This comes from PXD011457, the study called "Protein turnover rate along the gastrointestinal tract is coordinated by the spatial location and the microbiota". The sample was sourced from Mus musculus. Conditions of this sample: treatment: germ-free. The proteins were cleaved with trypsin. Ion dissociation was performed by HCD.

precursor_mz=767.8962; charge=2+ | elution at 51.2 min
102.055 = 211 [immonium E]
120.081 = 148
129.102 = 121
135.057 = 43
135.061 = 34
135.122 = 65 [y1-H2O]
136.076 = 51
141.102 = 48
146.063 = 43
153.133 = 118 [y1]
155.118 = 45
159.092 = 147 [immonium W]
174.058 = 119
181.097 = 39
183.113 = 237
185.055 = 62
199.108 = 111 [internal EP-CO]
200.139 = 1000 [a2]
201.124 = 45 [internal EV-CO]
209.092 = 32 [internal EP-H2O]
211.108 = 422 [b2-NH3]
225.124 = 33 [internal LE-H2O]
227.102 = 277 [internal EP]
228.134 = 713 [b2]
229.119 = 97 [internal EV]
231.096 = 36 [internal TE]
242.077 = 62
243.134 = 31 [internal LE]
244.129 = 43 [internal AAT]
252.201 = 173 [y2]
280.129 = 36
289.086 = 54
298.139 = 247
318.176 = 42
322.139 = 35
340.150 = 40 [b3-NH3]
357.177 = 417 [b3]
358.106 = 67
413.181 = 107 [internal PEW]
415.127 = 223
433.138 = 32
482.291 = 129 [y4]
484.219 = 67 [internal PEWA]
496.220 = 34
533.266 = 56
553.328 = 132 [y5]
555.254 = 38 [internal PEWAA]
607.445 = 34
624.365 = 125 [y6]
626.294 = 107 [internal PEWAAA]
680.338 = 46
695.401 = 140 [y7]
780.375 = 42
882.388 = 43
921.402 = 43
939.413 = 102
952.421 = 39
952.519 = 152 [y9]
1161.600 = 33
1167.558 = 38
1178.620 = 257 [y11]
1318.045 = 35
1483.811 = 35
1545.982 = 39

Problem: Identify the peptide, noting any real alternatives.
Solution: NLEPEWAAAATEVK[Label:13C(6)] 0.99

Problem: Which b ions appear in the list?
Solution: b2 and b3.

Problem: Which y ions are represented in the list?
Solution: y1, y2, y4, y5, y6, y7, y9 and y11.

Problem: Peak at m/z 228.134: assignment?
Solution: At m/z 228.134 the ion is b2, which denotes the first 2 residues (NL), charge 1+.

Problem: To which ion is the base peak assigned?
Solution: Peak m/z 200.139 -> a2: the first 2 residues (NL), charge 1+, minus CO.